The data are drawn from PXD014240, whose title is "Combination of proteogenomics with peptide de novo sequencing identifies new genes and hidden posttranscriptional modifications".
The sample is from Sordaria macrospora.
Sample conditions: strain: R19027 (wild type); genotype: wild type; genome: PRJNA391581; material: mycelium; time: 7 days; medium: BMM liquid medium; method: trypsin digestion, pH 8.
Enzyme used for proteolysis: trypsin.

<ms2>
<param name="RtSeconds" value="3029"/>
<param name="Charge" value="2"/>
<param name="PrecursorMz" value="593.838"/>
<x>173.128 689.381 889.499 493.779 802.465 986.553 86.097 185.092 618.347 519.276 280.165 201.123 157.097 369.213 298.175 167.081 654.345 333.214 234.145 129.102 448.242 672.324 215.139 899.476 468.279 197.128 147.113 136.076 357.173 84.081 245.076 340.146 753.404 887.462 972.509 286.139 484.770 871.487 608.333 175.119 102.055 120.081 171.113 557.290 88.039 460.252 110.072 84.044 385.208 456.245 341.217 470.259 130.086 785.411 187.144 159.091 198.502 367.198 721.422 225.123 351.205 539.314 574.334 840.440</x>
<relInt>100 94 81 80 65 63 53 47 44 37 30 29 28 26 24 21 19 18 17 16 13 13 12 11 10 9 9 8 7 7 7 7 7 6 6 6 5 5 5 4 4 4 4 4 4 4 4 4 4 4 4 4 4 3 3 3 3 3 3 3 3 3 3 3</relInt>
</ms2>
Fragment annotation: 84.081 is K-NH3 immonium; 86.097 is L/I immonium; 88.039 is D immonium; 129.102 is y_1-H2O; 130.086 is y_1-NH3; 147.113 is y_1; 157.097 is int PS-CO; 167.081 is int PS-H2O; 171.113 is int AV; 173.128 is a_2; 185.092 is int PS; 201.123 is b_2; 234.145 is y_2; 280.165 is b_3-H2O; 286.139 is int VAD; 298.175 is b_3; 333.214 is y_3; 367.198 is b_4-H2O; 369.213 is int PSLA; 385.208 is b_4; 448.242 is y_4; 468.279 is int PSLAV; 484.770 is y_10-H2O²⁺; 493.779 is y_10²⁺; 519.276 is y_5; 618.347 is y_6; 689.381 is y_7; 721.422 is b_8-H2O; 802.465 is y_8; 871.487 is y_9-H2O; 889.499 is y_9; 986.553 is y_10
Peptide: SLPSLAVADVSK [almost certain]
Elemental formula: C52H91N13O18; Calculated mass: 1185.6605 Da; Bond coverage: 10 of 11; Source protein: Elongator complex protein 6 (SMACR_05411, A0A8S8ZNH0); Taxon: Sordaria macrospora; Order not fixed by the main ion series: S1-L2